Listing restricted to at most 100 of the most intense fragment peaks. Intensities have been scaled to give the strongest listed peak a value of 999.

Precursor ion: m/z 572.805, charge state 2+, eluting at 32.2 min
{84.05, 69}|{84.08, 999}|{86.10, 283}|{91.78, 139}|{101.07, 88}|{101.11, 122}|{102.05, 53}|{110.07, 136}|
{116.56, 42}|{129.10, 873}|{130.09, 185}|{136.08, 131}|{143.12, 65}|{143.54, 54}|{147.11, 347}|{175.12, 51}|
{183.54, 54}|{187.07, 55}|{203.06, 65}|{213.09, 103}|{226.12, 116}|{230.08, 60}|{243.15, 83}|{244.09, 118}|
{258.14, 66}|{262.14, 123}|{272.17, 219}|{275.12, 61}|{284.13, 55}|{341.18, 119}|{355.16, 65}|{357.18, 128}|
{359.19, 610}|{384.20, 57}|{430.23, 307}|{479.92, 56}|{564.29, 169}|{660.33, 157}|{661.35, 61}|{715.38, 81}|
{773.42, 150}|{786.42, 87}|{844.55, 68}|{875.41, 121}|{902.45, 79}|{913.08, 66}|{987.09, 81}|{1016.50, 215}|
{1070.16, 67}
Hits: {"KNEIMVAPDK": "99%"}
Mods: none
Formula: C49H85N13O16S
Monoisotopic mass: 1143.5958 Da
Bond coverage: 8 of 9
Taxon: Mus musculus
Neutral mass: 1143.595 Da
Order taken from the database: M5-V6
Peaks accounted for:
  84.05 imm(E-H2O)
  84.08 imm(K-NH3)
  86.10 imm(L/I)
  101.11 a1
  102.05 imm(E)
  129.10 y1-H2O
  130.09 y1-NH3
  147.11 y1
  213.09 int PD
  226.12 b2-NH3
  243.15 b2
  244.09 int NE
  262.14 y2
  284.13 int APD
  341.18 y3-H2O
  355.16 b3-NH3
  357.18 int NEI
  359.19 y3
  430.23 y4
  564.29 parent-NH3++
  660.33 y6
  715.38 b6
  773.42 y7
  786.42 b7
  1016.50 y9

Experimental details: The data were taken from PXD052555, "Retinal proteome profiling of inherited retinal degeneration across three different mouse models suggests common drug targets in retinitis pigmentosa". The sample derives from Mus musculus. The sample: material: retina; genotype: Pde6b rd10 homozygous; health: retinitis pigmentosa model; time: postnatal day 38; setting: dark rearing to postnatal day 28, then cyclic light rearing for 9 days; sex: male. enzyme=trypsin. For these measurements the instrument was Q Exactive and fragmentation was done by HCD.